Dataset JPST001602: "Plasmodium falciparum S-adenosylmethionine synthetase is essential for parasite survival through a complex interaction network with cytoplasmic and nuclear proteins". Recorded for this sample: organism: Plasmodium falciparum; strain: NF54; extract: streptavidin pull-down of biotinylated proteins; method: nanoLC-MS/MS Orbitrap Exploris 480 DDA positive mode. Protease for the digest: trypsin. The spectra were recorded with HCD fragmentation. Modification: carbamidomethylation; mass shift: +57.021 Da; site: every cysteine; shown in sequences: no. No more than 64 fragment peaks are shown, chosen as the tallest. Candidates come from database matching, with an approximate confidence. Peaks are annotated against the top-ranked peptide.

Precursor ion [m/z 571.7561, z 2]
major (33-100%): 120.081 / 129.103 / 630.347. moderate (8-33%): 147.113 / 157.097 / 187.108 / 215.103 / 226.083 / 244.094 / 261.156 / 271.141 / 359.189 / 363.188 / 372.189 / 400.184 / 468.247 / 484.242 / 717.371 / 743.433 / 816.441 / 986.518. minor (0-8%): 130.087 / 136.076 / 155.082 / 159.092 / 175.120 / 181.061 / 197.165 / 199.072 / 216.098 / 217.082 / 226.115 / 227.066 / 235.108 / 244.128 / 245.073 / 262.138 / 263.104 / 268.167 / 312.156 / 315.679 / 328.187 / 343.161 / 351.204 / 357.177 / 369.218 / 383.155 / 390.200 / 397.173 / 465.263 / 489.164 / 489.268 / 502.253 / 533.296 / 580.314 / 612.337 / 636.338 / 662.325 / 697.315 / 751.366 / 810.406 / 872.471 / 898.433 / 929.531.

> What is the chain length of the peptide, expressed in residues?
9 residues in total.

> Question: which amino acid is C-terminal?
Lysine (K).

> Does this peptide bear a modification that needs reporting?
None.

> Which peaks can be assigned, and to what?
129.103 = y1-H2O; 120.081 = imm(F); 261.156 = y2; 372.189 = y3-H2O; 147.113 = y1; 636.338 = y5; 489.268 = y4; 751.366 = y6; 390.200 = y3; 489.164 = b4-H2O; 227.066 = b2-H2O; 130.087 = y1-NH3; 343.161 = int. VEN; 244.128 = y2-NH3; 898.433 = y7; 217.082 = a2

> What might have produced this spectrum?
EDFDFVENK, confident
Likely also present: GVNEIPGLTDK [z=2] - 157.097 = b2; 262.138 = y2; 271.141 = b3; 363.188 = y3; 400.184 = b4; 533.296 = y5; 630.347 = y6; 743.433 = y7; 872.471 = y8; 986.518 = y9